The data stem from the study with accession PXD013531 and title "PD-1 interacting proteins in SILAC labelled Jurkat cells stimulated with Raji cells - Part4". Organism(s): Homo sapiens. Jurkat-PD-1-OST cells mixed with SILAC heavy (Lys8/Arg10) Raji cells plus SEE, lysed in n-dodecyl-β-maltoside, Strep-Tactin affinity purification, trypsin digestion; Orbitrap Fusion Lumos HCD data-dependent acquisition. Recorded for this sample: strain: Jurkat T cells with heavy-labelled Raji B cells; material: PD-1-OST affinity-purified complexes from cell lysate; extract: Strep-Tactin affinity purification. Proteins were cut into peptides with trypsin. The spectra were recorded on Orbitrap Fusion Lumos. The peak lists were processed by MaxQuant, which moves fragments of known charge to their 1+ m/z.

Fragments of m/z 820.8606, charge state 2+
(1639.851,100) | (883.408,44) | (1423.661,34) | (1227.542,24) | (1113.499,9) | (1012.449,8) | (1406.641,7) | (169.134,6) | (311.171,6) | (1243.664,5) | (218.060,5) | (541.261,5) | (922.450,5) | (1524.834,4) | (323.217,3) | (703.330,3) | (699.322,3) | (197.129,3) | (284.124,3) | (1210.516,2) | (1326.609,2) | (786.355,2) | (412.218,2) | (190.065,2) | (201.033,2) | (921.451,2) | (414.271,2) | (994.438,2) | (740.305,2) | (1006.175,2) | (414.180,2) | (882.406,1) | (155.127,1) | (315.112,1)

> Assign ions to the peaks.
155.127: y1
169.134: internal PV-CO
190.065: a2
197.129: internal PV
218.060: b2
311.171: internal PVN
315.112: b3
412.218: internal PVNT
414.180: b4
541.261: internal PVNTE
699.322: y6
703.330: y13-H2O++
740.305: b7-H2O
786.355: y7
883.408: y8
994.438: y9-H2O
1012.449: y9
1113.499: y10
1210.516: y11-NH3
1227.542: y11
1326.609: y12
1406.641: y13-NH3
1423.661: y13

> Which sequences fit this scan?
#1 GC(cam)PVNTEPSGPTC(cam)EK(+8): 0.99

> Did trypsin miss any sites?
Count: 0.

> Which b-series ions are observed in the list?
b2, b3 and b4.

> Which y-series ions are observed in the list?
y1, y6, y7, y8, y9, y10, y11, y12 and y13.

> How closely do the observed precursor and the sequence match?
Calculation gives m/z 820.8604, hence an error of +0.3 ppm.